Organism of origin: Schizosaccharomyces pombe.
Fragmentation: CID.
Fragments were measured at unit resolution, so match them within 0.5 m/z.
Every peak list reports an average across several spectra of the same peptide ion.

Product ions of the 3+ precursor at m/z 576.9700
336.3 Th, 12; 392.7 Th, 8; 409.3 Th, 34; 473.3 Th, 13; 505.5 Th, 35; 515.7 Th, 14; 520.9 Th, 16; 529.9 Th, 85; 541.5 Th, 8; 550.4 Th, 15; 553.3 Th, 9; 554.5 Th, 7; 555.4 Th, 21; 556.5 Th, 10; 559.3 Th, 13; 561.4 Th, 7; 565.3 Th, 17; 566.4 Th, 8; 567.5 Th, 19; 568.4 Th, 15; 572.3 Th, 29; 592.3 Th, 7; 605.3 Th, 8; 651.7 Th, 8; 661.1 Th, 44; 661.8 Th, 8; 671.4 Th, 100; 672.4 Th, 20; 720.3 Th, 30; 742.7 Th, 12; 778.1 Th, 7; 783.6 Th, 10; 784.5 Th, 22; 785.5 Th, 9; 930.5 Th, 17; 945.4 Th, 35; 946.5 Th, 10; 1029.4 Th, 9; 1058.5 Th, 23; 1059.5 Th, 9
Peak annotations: y4 = 572.3, y5 +V = 671.4, y5++ = 336.3, y6 +I = 784.5, y6++ = 392.7, y8++ +PQ = 505.5, b5 = 605.3, b6 +D = 720.3, b8 +PQ = 945.4, b8++ = 473.3, b9 +I = 1058.5, b9++ = 529.9, b11++ +VY = 661.1, b12++ +Y = 742.7, b13++ +A = 778.1, b9-H2O++ = 520.9, y3 or b7++ = 409.3, y5 isotope = 672.4, y6 isotope = 785.5, b8 isotope = 946.5, b9 isotope = 1059.5
Rank 1: KLDFTDPQIVYYAR
Conf.: confident, 99%
Formula: C81H121N19O23
Theoretical neutral mass: 1727.8883 Da
Intensity explained: 72%
Protein: Uncharacterized protein C589.06c (SPAC589.06c, Q9HDZ8)
Species: Schizosaccharomyces pombe
Residues the ladder does not order: K1-T5, P7-Q8